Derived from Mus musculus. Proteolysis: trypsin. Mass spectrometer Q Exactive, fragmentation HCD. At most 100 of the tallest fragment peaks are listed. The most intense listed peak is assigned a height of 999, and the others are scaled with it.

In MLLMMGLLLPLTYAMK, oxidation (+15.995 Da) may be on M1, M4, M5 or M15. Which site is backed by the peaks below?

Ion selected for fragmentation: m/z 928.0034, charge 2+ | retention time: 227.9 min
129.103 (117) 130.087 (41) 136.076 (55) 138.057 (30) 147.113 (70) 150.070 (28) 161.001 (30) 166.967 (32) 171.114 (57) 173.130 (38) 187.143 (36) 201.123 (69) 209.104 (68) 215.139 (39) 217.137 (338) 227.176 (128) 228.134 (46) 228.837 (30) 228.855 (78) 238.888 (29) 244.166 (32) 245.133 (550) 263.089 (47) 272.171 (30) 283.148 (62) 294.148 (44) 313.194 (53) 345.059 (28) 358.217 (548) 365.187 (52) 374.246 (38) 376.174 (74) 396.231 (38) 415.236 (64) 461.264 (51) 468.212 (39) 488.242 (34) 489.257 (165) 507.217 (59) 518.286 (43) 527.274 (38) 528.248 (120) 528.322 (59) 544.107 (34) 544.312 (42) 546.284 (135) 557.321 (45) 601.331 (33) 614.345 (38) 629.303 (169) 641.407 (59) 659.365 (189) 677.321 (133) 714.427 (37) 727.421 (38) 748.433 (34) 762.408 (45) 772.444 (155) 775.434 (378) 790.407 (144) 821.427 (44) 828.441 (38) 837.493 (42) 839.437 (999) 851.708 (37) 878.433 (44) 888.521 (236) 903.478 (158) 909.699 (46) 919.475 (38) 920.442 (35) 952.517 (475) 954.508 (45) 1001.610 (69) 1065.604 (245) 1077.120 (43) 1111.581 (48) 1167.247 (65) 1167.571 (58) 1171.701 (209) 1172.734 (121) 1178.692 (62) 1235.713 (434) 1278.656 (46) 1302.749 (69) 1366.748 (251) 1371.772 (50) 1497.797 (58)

Site: M15. Peptide: MLLMMGLLLPLTYAM(ox)K. The site that agrees with y7 at 839.437, y8 at 952.517 and y11 at 1235.713 is M15 and not M5. A fit to y7 at 839.437, y8 at 952.517 and y11 at 1235.713 is obtained with M15 and not with M4. When tested against b2 at 245.133, b3 at 358.217 and y7 at 839.437, the placement at M15 holds and the placement at M1 does not.

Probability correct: 0.99
Identified fragments: [(129.103, "y1-18"), (130.087, "y1-17"), (136.076, "imm. Y"), (147.113, "y1"), (171.114, "int(GL)"), (187.143, "int(LT-28)"), (215.139, "int(LT)"), (217.137, "a2"), (227.176, "int(LL)"), (245.133, "b2"), (263.089, "int(MM)"), (294.148, "y2"), (358.217, "b3"), (365.187, "y3"), (376.174, "int(LMM)"), (415.236, "int(MGLL)"), (461.264, "a4"), (489.257, "b4"), (528.248, "y4"), (629.303, "y5"), (677.321, "b6"), (762.408, "a7"), (775.434, "y7-64"), (790.407, "b7"), (821.427, "y7-18"), (839.437, "y7"), (888.521, "y8-64"), (903.478, "b8"), (952.517, "y8"), (1001.610, "y9-64"), (1065.604, "y9"), (1178.692, "y10"), (1235.713, "y11"), (1302.749, "y12-64"), (1366.748, "y12"), (1497.797, "y13")]